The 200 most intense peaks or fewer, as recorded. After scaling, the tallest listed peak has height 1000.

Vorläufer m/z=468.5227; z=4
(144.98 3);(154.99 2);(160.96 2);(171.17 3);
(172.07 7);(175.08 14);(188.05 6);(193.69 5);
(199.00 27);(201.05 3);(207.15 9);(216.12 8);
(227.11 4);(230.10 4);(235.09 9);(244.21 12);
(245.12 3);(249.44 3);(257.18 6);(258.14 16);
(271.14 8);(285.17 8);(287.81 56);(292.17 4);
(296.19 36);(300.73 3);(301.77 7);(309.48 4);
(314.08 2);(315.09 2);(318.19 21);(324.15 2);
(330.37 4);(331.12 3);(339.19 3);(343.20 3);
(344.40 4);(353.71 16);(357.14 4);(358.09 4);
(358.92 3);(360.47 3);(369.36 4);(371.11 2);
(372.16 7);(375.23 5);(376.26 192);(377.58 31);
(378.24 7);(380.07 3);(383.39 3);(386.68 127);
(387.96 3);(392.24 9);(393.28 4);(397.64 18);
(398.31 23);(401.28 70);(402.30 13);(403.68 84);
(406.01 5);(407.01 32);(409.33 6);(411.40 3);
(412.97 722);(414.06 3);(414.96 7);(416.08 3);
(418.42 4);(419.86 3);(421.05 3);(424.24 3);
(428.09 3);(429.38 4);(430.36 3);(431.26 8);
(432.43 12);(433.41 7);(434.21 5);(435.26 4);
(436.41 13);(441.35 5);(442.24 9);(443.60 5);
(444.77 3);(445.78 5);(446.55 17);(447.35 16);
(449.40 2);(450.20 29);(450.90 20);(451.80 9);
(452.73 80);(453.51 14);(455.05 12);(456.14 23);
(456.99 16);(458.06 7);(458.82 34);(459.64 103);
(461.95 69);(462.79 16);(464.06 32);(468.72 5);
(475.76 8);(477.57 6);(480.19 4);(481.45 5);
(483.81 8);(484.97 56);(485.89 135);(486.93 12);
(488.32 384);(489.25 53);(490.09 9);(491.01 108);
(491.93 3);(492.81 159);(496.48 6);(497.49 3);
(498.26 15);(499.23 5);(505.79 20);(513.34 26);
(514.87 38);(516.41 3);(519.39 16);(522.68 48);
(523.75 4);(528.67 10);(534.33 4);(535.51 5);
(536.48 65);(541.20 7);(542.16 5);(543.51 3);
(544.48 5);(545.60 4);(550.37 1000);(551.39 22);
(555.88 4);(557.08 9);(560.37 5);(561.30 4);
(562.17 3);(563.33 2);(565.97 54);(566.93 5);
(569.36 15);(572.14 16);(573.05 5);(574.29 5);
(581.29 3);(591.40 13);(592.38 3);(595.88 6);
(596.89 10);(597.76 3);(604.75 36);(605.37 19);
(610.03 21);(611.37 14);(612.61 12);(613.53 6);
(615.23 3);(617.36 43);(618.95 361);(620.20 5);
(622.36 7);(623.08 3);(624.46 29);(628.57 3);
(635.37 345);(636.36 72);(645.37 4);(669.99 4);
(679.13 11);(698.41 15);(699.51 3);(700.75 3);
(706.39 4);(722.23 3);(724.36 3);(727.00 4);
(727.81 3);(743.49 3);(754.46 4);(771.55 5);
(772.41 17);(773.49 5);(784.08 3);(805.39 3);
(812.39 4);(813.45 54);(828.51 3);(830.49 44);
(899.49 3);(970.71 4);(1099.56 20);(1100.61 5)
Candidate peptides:
  [TMT6plex]-REILSAAEHFSIIR	0.99
PTMs: a TMT 6/10/11-plex tag on the N-terminus | Mass error: -0.6 ppm | Matched intensity: 60% | Bond coverage: 6 of 13 | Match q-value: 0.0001 | Organism: Homo sapiens | Observed mass: 1870.062 Da | Order not shown by the fragments: R1-L4, S5-A7, I12-R14
Fragment ions:
| m/z | ion |
|---|---|
| 318.19 | y5++ |
| 386.68 | y6++ |
| 401.28 | y3 |
| 402.30 | y3 isotope |
| 412.97 | b9+++ |
| 485.89 | b7++ |
| 488.32 | y4 |
| 489.25 | y4 isotope |
| 491.01 | b11+++ |
| 513.34 | y9-H2O++ |
| 550.37 | b8++ |
| 565.97 | y10++ |
| 617.36 | y5-H2O |
| 618.95 | b9++ |
| 635.37 | y5 |
| 636.36 | y5 isotope |
| 1099.56 | b8 |
| 1100.61 | b8 isotope |

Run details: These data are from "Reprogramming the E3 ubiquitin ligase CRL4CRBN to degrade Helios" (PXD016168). The biological material was derived from Homo sapiens. Sample details: run type: fraction series; strain: Jurkat; material: cells; health: T-cell acute lymphoblastic leukemia cell line; time: 4 hours; tmt channels: vehicle (DMSO) x3, ALV1 1 µM, ALV2 1 µM; fraction: 3. Digestion: trypsin. Acquisition: CID on Orbitrap Fusion Lumos. Fragment m/z values are accurate only to about 0.5.